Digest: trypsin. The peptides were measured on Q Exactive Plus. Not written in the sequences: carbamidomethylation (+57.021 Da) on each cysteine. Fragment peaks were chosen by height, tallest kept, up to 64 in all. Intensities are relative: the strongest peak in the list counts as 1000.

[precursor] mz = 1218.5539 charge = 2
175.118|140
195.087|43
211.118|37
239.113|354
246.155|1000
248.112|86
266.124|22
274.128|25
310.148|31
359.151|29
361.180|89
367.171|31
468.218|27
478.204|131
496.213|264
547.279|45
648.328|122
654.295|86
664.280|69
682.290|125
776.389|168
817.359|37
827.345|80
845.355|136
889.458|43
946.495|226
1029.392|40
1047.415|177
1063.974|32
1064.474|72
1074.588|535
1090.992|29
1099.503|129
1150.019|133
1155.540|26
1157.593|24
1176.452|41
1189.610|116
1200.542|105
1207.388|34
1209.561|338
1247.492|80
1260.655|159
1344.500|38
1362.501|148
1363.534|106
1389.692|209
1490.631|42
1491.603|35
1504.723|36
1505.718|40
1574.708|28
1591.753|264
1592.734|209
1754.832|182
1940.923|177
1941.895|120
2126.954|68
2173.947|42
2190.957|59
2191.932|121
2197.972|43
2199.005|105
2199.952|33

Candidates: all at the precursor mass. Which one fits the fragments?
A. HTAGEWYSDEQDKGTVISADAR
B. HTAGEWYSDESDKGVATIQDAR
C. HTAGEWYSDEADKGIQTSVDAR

Select C (HTAGEWYSDEADKGIQTSVDAR). Count of matched b and y ions: 24 for A, 23 for B and 33 for C.

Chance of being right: 99%
Fragment ions: 175.12 = y1, 211.12 = a2, 239.11 = b2, 246.16 = y2, 310.15 = b3, 361.18 = y3, 367.17 = b4, 468.22 = a5, 478.20 = b5-H2O, 496.21 = b5, 547.28 = y5, 648.33 = y6, 654.30 = a6, 664.28 = b6-H2O, 682.29 = b6, 776.39 = y7, 817.36 = a7, 827.35 = b7-H2O, 845.36 = b7, 889.46 = y8, 946.50 = y9, 1029.39 = b9-H2O, 1047.42 = b9, 1063.97 = y19^2+, 1064.47 = y19^2+ iso1, 1074.59 = y10, 1090.99 = y20-NH3^2+, 1099.50 = y20^2+, 1150.02 = y21^2+, 1176.45 = b10, 1189.61 = y11, 1209.56 = prec-H2O^2+, 1247.49 = b11, 1260.66 = y12, 1344.50 = b12-H2O, 1362.50 = b12, 1389.69 = y13, 1490.63 = b13, 1504.72 = y14, 1505.72 = y14 iso1, 1574.71 = y15-NH3, 1591.75 = y15, 1754.83 = y16, 1940.92 = y17, 2126.95 = y19, 2173.95 = b20-NH3, 2190.96 = b20, 2197.97 = y20